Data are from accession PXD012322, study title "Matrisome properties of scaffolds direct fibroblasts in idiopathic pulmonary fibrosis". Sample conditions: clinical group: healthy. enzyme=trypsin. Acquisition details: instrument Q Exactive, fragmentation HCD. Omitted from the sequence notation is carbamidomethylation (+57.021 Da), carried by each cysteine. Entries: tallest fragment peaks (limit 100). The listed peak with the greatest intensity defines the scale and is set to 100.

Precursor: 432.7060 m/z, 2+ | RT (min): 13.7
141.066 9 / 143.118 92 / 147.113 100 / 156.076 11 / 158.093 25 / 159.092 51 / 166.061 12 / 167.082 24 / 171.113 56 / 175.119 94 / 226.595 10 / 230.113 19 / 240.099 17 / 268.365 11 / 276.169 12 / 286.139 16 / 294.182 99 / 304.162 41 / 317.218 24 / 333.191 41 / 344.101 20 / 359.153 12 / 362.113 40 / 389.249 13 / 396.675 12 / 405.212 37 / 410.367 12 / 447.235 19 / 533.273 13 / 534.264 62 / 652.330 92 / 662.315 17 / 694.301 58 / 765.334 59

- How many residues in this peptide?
  Peptide length = 7 residues.

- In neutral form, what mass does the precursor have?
  Taking the proton mass 1.00728 off the m/z and then multiplying by 2 gives 863.397 Da.

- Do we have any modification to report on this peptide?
  No, there is none to report.

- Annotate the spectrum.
  147.113  y1
143.118  a2
534.264  y4
765.334  y6
694.301  y5
171.113  b2
159.092  immonium W
333.191  y2
362.113  internal CSN
344.101  internal CSN-H2O
447.235  y3

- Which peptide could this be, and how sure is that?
  VACSNWK, probability 99%

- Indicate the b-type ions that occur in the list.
  b2.